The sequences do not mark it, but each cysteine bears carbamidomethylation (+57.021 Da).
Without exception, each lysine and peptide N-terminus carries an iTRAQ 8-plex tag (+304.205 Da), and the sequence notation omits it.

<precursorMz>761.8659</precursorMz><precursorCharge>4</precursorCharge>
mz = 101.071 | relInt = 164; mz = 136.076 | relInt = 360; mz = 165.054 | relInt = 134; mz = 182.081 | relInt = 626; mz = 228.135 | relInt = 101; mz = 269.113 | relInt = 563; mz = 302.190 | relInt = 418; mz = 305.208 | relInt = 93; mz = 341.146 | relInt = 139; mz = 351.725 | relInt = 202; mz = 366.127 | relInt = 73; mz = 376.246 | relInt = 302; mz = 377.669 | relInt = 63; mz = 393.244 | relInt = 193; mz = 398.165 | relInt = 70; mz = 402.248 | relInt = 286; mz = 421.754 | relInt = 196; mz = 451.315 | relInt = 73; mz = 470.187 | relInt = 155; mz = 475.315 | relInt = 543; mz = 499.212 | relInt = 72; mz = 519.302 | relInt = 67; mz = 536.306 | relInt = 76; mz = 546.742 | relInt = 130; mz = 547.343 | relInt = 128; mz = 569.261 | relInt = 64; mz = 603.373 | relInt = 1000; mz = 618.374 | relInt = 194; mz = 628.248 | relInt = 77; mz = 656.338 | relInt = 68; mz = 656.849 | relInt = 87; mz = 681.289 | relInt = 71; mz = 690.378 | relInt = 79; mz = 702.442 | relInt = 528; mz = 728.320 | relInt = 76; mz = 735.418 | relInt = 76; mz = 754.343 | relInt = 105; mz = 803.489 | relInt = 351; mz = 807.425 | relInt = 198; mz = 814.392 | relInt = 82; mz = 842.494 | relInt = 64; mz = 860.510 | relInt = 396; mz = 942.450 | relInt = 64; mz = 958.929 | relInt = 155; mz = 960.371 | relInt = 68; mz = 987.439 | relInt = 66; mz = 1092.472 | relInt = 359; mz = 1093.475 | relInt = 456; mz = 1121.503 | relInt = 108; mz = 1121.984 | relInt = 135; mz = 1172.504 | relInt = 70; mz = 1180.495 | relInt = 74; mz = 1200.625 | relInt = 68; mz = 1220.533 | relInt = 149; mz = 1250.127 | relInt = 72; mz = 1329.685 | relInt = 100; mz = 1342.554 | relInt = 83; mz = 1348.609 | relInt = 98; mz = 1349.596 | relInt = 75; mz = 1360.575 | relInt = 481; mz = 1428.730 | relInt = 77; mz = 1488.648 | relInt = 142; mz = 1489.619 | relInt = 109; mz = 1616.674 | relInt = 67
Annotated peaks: 182.081 (y(1) +Y), 269.113 (y(2) +S), 960.371 (y(8)), 1360.575 (y(11) +PFR), 1488.648 (y(13) +GA), 1616.674 (y(14) +Q), 987.439 (y(17)++ +EEV), 1121.503 (y(21)++), 376.246 (b(1) +A), 475.315 (b(2) +V), 603.373 (b(3) +Q), 702.442 (b(4) +V), 803.489 (b(5) +T), 860.510 (b(6) +G), 1329.685 (b(11)), 366.127 (y(3)-H2O), 1342.554 (y(11)-H2O), 842.494 (b(6)-H2O), 228.135 (internal-VQ), 341.146 (internal-PGGE), 470.187 (internal-PGGEE), 101.071 (Imm-Q), 136.076 (Imm-Y)
Peptide candidates:
1) AVQVTGPGGEEVQGAPFRPSNDYDSY (near certain, 99%)
PTMs: only the fixed ones | Chemical formula: C126[13C]7H198N35[15N]O46 | Calculated monoisotopic mass: 3043.4466 Da | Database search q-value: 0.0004 | Protein match: CSD domain-containing protein (PTTT1_LOCUS41970, A0A8J9X8C8) | Location: 66-91 | Stretches of unproven order: P7-G9, G14-A15, P16-R18, P19-D24

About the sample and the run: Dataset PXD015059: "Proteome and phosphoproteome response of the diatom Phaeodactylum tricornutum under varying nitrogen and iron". Organism: Phaeodactylum tricornutum. The diatom Phaeodactylum tricornutum was grown under varying iron levels over a diel cycle, or under short-term nitrogen changes with different nitrogen sources. The proteome and phosphoproteome were profiled with iTRAQ labelling to find phosphorylation changes tied to nutrient status. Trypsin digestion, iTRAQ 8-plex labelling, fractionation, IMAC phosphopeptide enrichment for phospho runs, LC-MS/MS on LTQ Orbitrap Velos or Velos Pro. Recorded for this sample: material: cells. The enzyme used for digestion was trypsin. The instrument was LTQ Orbitrap Velos.